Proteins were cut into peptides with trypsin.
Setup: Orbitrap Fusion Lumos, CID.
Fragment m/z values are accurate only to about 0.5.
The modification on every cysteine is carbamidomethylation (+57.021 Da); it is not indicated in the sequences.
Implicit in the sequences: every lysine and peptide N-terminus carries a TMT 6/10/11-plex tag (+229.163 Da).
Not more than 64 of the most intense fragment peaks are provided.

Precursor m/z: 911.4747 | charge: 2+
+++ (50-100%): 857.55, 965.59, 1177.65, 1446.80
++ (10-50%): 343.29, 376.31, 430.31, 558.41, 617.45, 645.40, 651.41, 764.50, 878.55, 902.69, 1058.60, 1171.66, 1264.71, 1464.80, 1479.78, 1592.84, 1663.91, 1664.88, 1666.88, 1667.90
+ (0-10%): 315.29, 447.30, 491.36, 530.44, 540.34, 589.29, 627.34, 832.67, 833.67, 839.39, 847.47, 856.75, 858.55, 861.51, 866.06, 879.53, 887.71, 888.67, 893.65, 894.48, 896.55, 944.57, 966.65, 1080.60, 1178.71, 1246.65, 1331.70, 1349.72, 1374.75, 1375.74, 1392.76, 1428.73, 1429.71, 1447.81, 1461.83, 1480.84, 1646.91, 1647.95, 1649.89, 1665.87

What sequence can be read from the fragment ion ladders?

The 2+ precursor ion, m/z 911.4747, has neutral mass 1820.935 Da.

y series, C-terminal end first, starting from the mass of water plus a proton (19.018):
y1 376.31: +357.29 = K(+229.16)
y2 491.36: +115.05 = D
y3 651.41: +160.05 = C(+57.02)
y4 764.50: +113.09 = L/I
y5 878.55: +114.05 = N
y6 965.59: +87.04 = S
y7 1080.60: +115.01 = D
y8 1177.65: +97.05 = P
y9 1264.71: +87.06 = S
y10 1392.76: +128.05 = Q
y11 1479.78: +87.02 = S
How far from the last y ion to MH+? 342.16 = L/I with the terminal +229.16

The b series goes from the N-terminus, and its starting value is a proton (1.007):
b1 343.29: +342.28 = L/I with the terminal +229.16
b2 430.31: +87.02 = S
b3 558.41: +128.10 = Q
b4 645.40: +86.99 = S
b6 857.55: +212.15 = a gap consistent with D + P, or L/I + V
b7 944.57: +87.02 = S
b8 1058.60: +114.03 = N
b9 1171.66: +113.06 = L/I
b10 1331.70: +160.04 = C(+57.02)
b11 1446.80: +115.10 = D
Spacing between the final b ion and MH+ minus water: 357.13 = K(+229.16)

The peptide matched here is LSQSPDSNLCDK; its mass is calculated as 1820.934 Da. Note that the steps do not separate L from I.

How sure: confident, 99%
Assignments: 376.31 -> y1; 491.36 -> y2; 651.41 -> y3; 764.50 -> y4; 878.55 -> y5; 965.59 -> y6; 1080.60 -> y7; 1177.65 -> y8; 589.29 -> y8++; 1264.71 -> y9; 1392.76 -> y10; 1479.78 -> y11; 343.29 -> b1; 430.31 -> b2; 558.41 -> b3; 645.40 -> b4; 857.55 -> b6; 944.57 -> b7; 1058.60 -> b8; 1171.66 -> b9; 1331.70 -> b10; 1446.80 -> b11; 861.51 -> y5-NH3; 1246.65 -> y9-H2O; 1374.75 -> y10-H2O; 1375.74 -> y10-NH3; 1461.83 -> y11-H2O; 540.34 -> b3-H2O; 627.34 -> b4-H2O; 839.39 -> b6-H2O; 1428.73 -> b11-H2O; 315.29 -> a1; 530.44 -> a3; 617.45 -> a4; 902.69 -> prec-H2O++; 858.55 -> b6 isotope; 879.53 -> y5 isotope; 966.65 -> y6 isotope; 1178.71 -> y8 isotope; 1447.81 -> b11 isotope; 1480.84 -> y11 isotope